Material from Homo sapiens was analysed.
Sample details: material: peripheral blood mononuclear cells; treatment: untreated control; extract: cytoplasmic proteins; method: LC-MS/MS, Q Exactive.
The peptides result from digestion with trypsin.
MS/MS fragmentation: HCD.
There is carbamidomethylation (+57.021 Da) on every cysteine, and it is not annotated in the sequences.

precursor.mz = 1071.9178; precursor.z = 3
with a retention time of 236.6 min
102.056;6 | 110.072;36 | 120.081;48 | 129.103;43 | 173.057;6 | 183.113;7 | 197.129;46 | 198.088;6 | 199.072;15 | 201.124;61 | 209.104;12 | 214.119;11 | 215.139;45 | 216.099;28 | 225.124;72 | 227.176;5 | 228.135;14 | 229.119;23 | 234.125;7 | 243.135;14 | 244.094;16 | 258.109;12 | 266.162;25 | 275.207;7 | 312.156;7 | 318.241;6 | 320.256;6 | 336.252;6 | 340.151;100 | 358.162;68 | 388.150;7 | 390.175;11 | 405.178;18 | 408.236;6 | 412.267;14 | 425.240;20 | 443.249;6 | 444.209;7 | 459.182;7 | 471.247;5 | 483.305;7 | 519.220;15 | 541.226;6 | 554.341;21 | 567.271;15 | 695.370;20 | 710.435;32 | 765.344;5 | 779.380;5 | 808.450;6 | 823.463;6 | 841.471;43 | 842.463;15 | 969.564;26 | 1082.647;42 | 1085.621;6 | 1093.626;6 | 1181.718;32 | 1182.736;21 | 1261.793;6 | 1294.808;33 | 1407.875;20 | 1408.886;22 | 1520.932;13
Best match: ELDINTDGAVNFQEFLILVIKMGVAAHKK
Confidence in the match: firm
Mods: none
Precursor mass error: +1.5 ppm
Explained intensity: 81%
Protein match: Protein S100-A8 (S100A8, P05109)
Position in protein: 57-85
Organism: Homo sapiens
Order taken from the database: E1-L2, N5-V10, N11-L16, G23-V24
Peak labels:
a1: 102.056
immonium H: 110.072
immonium F: 120.081
y1-H2O: 129.103
internal DG: 173.057
internal NT-H2O: 198.088
internal LD-CO: 201.124
internal AH: 209.104
internal VN: 214.119
a2: 215.139
internal NT: 216.099
b2-H2O: 225.124
internal LI: 227.176
internal IN: 228.135
internal LD: 229.119
b2: 243.135
internal DGA: 244.094
internal QE: 258.109
internal HK: 266.162
y2: 275.207
b3-H2O: 340.151
b3: 358.162
internal NFQ: 390.175
internal FQE: 405.178
internal AAHK: 408.236
y3: 412.267
a4: 443.249
internal DINT: 444.209
b4: 471.247
y4: 483.305
internal NFQE: 519.220
y5: 554.341
b5-H2O: 567.271
y7: 710.435
y8: 841.471
y9: 969.564
y10: 1082.647
y19++: 1093.626
y11: 1181.718
y12: 1294.808
y13: 1407.875
y13 isotope: 1408.886